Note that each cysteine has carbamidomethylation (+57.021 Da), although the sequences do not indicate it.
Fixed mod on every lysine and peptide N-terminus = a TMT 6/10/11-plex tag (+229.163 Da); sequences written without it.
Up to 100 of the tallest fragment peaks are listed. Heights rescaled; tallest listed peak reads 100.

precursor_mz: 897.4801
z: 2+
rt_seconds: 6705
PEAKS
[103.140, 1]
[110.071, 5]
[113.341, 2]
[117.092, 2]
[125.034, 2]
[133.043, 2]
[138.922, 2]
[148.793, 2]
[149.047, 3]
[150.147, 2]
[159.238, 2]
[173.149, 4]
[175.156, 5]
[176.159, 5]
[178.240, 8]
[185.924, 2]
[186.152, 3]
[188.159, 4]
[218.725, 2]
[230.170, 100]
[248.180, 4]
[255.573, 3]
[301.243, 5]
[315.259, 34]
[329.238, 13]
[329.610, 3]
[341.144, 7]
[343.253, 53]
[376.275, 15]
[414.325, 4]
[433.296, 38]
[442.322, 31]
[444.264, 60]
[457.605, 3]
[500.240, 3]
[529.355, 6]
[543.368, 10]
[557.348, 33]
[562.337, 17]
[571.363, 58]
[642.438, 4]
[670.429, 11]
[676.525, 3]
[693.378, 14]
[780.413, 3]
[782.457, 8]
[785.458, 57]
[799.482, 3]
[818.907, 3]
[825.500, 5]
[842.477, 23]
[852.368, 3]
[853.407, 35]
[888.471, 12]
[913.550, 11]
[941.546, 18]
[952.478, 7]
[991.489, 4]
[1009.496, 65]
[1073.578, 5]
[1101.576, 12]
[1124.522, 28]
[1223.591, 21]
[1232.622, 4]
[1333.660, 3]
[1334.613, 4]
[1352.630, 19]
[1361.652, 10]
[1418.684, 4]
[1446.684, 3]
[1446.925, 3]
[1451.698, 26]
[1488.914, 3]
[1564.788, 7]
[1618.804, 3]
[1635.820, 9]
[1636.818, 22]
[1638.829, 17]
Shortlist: {"IVEVN[Deamidated]GVCMEGK": 0.99}
Modifications: deamidation on N5 | Elemental formula: C71[13C]8H134N16[15N]2O24S2 | Theoretical neutral mass: 1792.9469 Da | Intensity explained: 72% | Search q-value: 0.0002 | Protein's organism: Felis catus | Neutral mass: 1792.946 Da | Residues the ladder does not order: none
Annotation:
* 230.170 = tag ion
* 1009.496 = y7
* 571.363 = b3
* 785.458 = b5
* 343.253 = b1
* 433.296 = y2
* 853.407 = y5
* 315.259 = a1
* 442.322 = b2
* 1124.522 = y8
* 1451.698 = y11
* 842.477 = b6
* 1223.591 = y9
* 1352.630 = y10
* 941.546 = b7
* 562.337 = y3
* 376.275 = y1
* 693.378 = y4
* 1101.576 = b8
* 888.471 = prec-18^2
* 913.550 = a7
* 670.429 = b4
* 1361.652 = b10
* 543.368 = a3
* 952.478 = y6
* 1073.578 = a8
* 642.438 = a4
* 1418.684 = b11
* 1232.622 = b9
* 991.489 = y7-18
* 414.325 = a2
* 1334.613 = y10-18
* 1333.660 = a10
* 133.043 = Imm-C(cam)

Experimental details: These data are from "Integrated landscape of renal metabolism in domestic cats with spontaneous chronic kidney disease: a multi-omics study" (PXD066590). Sampled organism(s): Felis catus. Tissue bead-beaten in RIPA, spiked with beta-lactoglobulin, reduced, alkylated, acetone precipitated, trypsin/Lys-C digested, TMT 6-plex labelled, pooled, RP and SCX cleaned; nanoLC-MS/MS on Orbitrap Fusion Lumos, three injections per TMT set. Conditions of this sample: material: kidney cortex. Digestion: trypsin. Recorded on Orbitrap Fusion Lumos.